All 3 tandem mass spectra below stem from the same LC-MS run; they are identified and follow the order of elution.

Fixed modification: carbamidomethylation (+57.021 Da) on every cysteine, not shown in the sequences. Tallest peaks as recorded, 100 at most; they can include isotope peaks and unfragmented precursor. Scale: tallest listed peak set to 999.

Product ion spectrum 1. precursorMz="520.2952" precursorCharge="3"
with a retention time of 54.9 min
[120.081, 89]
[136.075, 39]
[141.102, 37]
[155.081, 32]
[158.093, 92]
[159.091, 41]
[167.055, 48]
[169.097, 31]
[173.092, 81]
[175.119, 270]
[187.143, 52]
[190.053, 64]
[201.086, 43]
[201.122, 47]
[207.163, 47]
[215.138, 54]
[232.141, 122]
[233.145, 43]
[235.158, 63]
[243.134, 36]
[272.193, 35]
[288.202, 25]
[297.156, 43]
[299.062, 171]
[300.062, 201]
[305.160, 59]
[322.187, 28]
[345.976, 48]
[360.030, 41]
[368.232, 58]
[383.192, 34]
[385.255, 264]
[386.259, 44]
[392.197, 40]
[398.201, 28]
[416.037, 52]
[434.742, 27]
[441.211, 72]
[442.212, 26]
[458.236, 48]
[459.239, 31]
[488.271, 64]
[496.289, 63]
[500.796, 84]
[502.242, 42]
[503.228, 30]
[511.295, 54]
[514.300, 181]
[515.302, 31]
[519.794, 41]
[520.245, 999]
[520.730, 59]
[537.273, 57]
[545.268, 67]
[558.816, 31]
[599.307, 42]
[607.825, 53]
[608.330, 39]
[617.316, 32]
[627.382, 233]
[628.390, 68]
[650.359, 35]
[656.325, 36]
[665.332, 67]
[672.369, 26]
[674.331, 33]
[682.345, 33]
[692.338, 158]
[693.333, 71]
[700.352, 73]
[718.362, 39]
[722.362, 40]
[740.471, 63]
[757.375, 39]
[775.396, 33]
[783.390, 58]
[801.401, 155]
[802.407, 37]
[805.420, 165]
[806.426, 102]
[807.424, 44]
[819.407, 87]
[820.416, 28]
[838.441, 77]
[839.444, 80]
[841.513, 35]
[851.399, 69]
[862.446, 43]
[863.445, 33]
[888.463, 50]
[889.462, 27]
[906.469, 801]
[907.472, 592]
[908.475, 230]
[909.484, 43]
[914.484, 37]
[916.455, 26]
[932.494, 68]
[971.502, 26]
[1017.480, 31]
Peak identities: y1-NH3 at 158.093 | y1 at 175.119 | y2 at 288.202 | y3-NH3 at 368.232 | y3 at 385.255 | y3 M+1 at 386.259 | b8-NH3 2+ at 458.236 | int EK[Dimethyl]TT at 488.271 | y4-H2O at 496.289 | y4 at 514.300 | y4 M+1 at 515.302 | b5-H2O at 599.307 | b5 at 617.316 | y5 at 627.382 | y5 M+1 at 628.390 | b6-H2O at 700.352 | b6 at 718.362 | y6 at 740.471 | b7-H2O at 801.401 | b7-H2O M+1 at 802.407 | b7 at 819.407 | b7 M+1 at 820.416 | y7 at 841.513 | b8-H2O at 914.484 | b8 at 932.494
Shortlist:
- EEK[Dimethyl]TTTTLIEPIR	0.85
Organism: Mus musculus
Order taken from the database: E1-T5

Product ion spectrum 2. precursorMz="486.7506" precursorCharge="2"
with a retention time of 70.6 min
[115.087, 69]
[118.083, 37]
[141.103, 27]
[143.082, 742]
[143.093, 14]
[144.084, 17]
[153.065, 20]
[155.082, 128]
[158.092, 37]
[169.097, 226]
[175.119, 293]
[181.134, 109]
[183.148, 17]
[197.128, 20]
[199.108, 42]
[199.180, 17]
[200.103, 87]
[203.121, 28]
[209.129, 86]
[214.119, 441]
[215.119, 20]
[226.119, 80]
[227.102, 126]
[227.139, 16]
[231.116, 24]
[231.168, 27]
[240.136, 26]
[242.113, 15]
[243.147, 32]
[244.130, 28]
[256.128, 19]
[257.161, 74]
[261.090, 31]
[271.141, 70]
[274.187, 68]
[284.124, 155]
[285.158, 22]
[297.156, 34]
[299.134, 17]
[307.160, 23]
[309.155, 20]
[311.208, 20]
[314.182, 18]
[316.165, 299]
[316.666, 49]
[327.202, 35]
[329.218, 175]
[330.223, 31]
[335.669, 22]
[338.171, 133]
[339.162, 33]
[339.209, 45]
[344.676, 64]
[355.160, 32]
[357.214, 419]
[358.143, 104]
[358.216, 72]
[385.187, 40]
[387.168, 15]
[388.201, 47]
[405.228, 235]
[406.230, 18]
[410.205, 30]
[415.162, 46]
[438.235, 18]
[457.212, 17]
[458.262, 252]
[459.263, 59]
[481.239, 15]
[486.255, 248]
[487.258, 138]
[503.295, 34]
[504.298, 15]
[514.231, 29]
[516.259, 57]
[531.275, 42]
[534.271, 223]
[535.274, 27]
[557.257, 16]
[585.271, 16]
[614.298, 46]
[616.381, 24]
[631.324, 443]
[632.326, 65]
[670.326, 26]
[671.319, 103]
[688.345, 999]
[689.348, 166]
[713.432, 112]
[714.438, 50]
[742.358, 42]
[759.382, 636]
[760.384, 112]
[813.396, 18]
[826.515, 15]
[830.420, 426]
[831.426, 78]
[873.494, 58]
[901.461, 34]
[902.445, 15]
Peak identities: a2 at 115.087 | b2 at 143.082 | b2 M+1 at 144.084 | int GP at 155.082 | y1-NH3 at 158.092 | y1 at 175.119 | int PE-CO at 199.108 | int AAG at 200.103 | int MV-CO at 203.121 | b3 at 214.119 | int AGP at 226.119 | int PE at 227.102 | int MV at 231.116 | y2-NH3 at 257.161 | int EM at 261.090 | int AAAG at 271.141 | y2 at 274.187 | int GPE at 284.124 | b4 at 285.158 | int AAGP at 297.156 | y5-H2O 2+ at 307.160 | y5 2+ at 316.165 | y5 2+ M+1 at 316.666 | y6-H2O 2+ at 335.669 | y6 2+ at 344.676 | int AGPE at 355.160 | int PEM at 358.143 | y3-NH3 at 388.201 | y3 at 405.228 | y3 M+1 at 406.230 | int GPEM at 415.162 | int PEMV at 457.212 | y4-H2O at 516.259 | y4 at 534.271 | y4 M+1 at 535.274 | y5-NH3 at 614.298 | y5 at 631.324 | y5 M+1 at 632.326 | y6-NH3 at 671.319 | y6 at 688.345 | y6 M+1 at 689.348 | y7-NH3 at 742.358 | y7 at 759.382 | y7 M+1 at 760.384 | y8-NH3 at 813.396 | y8 at 830.420 | y8 M+1 at 831.426 | y9 at 901.461
Shortlist:
- AAAAGPEMVR	0.99
Order taken from the database: none

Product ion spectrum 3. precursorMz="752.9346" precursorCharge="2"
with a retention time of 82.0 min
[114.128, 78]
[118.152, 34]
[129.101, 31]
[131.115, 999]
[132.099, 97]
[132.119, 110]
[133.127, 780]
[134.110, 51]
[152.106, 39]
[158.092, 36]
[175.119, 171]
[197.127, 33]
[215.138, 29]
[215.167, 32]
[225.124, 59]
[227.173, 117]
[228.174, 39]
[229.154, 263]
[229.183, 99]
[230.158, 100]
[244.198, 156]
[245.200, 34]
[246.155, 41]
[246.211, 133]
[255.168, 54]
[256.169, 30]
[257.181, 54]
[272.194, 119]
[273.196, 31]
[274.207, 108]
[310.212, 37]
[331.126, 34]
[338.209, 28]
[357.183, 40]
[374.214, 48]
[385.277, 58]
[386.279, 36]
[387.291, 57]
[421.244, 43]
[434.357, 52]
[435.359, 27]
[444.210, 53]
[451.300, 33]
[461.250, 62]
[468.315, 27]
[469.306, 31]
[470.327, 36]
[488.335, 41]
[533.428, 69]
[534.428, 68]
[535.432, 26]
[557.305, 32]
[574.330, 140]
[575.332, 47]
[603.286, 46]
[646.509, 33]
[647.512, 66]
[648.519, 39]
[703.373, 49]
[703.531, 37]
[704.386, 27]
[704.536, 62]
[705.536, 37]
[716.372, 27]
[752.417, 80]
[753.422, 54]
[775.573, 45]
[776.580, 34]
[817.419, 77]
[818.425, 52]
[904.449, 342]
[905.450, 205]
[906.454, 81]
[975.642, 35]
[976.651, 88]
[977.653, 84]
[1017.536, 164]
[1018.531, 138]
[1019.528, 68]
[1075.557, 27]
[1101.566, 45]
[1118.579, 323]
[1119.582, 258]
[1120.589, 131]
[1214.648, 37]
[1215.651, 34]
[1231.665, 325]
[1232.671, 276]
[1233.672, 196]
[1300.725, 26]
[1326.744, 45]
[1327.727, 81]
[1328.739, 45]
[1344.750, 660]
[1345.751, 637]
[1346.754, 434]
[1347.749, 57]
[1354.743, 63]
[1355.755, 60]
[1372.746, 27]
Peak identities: a1 at 133.127 | y1-NH3 at 158.092 | y1 at 175.119 | int LT-H2O at 197.127 | int LT at 215.138 | y2 at 246.155 | a2 at 246.211 | b2-NH3 at 257.181 | b2 at 274.207 | int SNE at 331.126 | y3 at 374.214 | b3 at 387.291 | int LSNE at 444.210 | y4 at 461.250 | b4-H2O at 470.327 | b4 at 488.335 | y5-NH3 at 557.305 | y5 at 574.330 | y5 M+1 at 575.332 | y6 at 703.373 | y7 at 817.419 | y7 M+1 at 818.425 | y8 at 904.449 | y8 M+1 at 905.450 | y8 M+2 at 906.454 | y9 at 1017.536 | y9 M+1 at 1018.531 | y9 M+2 at 1019.528 | y10 at 1118.579 | y10 M+1 at 1119.582 | y10 M+2 at 1120.589 | y11-NH3 at 1214.648 | y11-NH3 M+1 at 1215.651 | y11 at 1231.665 | y11 M+1 at 1232.671 | y11 M+2 at 1233.672 | y12-H2O at 1326.744 | y12-NH3 at 1327.727 | y12-NH3 M+1 at 1328.739 | y12 at 1344.750 | y12 M+1 at 1345.751 | y12 M+2 at 1346.754 | y12 M+3 at 1347.749
Shortlist:
- [Dimethyl:2H(4)]-QLLTLSNELSQAR	0.90
Organism: Mus musculus
Order taken from the database: none

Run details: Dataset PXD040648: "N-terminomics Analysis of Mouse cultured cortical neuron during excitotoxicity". This sample is of Mus musculus origin. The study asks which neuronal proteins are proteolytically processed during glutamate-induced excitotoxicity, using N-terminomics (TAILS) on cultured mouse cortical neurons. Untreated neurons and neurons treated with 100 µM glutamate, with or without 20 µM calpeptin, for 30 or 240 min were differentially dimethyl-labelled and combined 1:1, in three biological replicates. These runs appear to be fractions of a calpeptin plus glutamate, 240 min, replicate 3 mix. Conditions of this sample: strain: C57BL/6; material: primary cortical neurons (embryonic, 7 days in vitro); medium: neurobasal medium with B27; extract: N-terminal peptide enrichment (TAILS); fraction: fraction 1. Digestion of the proteins employed trypsin. Spectra were acquired by HCD fragmentation; the instrument was LTQ Orbitrap.